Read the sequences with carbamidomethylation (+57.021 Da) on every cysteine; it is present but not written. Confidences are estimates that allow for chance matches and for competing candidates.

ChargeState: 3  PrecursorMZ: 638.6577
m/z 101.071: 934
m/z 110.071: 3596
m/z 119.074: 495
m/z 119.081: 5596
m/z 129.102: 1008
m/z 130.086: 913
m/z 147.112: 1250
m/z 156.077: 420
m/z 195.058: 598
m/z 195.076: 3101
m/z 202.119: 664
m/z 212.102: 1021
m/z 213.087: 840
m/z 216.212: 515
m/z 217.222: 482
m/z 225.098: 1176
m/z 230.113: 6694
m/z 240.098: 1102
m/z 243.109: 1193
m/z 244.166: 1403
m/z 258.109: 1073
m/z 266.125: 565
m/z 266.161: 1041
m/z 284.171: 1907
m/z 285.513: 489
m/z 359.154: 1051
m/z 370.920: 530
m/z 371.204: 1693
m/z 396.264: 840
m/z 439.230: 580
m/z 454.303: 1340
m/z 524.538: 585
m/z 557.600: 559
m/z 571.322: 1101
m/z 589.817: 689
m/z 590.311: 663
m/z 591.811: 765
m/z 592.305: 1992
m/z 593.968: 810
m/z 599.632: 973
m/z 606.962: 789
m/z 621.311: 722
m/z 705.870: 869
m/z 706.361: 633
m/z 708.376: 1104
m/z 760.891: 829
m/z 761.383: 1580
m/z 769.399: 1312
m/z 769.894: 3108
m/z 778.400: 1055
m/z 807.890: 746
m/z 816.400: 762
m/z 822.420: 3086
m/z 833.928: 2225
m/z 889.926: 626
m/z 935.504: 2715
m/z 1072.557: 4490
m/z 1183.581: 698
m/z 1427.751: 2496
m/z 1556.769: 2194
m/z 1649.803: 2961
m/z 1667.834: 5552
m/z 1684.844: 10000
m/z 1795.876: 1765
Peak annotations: 1684.844 [y14], 230.113 [b2], 1667.834 [y14-17], 1072.557 [y9], 110.071 [imm H], 769.894 [y13-17^2], 822.420 [y7], 935.504 [y8], 1427.751 [y12], 833.928 [y14-18^2], 592.305 [y10-17^2], 284.171 [y2], 1795.876 [y15-17], 371.204 [y3], 769.399 [y13-18^2], 147.112 [y1], 243.109 [int(QN)], 225.098 [int(HS)], 708.376 [y6], 240.098 [int(QE-18)], 571.322 [y5], 258.109 [int(QE)], 778.400 [y13^2], 359.154 [b3], 266.161 [y2-18], 212.102 [b2-18], 129.102 [y1-18], 101.071 [imm Q], 130.086 [y1-17], 705.870 [y12-17^2], 213.087 [b2-17], 591.811 [y10-18^2], 1183.581 [y10-17], 202.119 [a2], 266.125 [int(QH)]
ID: TQEQNIQHLNHSLSHK (confidence 99%)
Modifications: none; Chemical formula: C80H128N28O27; Monoisotopic mass: 1912.9504 Da; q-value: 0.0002; Measured neutral mass: 1912.951 Da

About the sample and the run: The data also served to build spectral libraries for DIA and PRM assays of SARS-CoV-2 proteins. The sample was digested using trypsin. MS/MS acquired on Orbitrap Fusion Lumos.